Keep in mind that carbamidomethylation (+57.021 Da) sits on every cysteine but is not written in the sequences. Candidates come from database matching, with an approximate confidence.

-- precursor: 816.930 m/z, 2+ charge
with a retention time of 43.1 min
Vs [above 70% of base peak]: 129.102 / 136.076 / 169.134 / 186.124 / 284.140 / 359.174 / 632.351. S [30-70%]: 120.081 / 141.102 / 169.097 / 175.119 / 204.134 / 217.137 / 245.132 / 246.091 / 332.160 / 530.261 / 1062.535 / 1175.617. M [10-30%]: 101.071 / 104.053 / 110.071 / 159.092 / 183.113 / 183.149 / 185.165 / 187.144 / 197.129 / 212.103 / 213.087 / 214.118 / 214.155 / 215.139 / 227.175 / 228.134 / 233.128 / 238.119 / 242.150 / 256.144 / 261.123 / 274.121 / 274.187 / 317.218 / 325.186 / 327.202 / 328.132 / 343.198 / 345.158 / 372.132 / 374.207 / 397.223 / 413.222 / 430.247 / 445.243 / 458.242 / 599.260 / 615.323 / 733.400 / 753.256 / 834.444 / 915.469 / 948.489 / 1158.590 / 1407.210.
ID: LMNVLNNTTPNFVR - 99%
PTMs: none | Chemical formula: C71H117N21O21S | Calculated mass: 1631.8454 Da | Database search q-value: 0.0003
Peak annotations: 104.053 -> immonium M | 120.081 -> immonium F | 175.119 -> y1 | 217.137 -> a2 | 245.132 -> b2 | 274.187 -> y2 | 327.202 -> internal NVL | 345.158 -> internal MNV | 359.174 -> b3 | 430.247 -> a4 | 458.242 -> b4 | 615.323 -> y5-NH3 | 632.351 -> y5 | 733.400 -> y6 | 834.444 -> y7 | 948.489 -> y8 | 1062.535 -> y9 | 1158.590 -> y10-NH3 | 1175.617 -> y10

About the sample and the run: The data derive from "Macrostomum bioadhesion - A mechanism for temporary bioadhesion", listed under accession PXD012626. The sample comes from Macrostomum lignano. Conditions of this sample: strain: DV1. The peptides result from digestion with trypsin. Note that the data were acquired on Q Exactive with HCD fragmentation.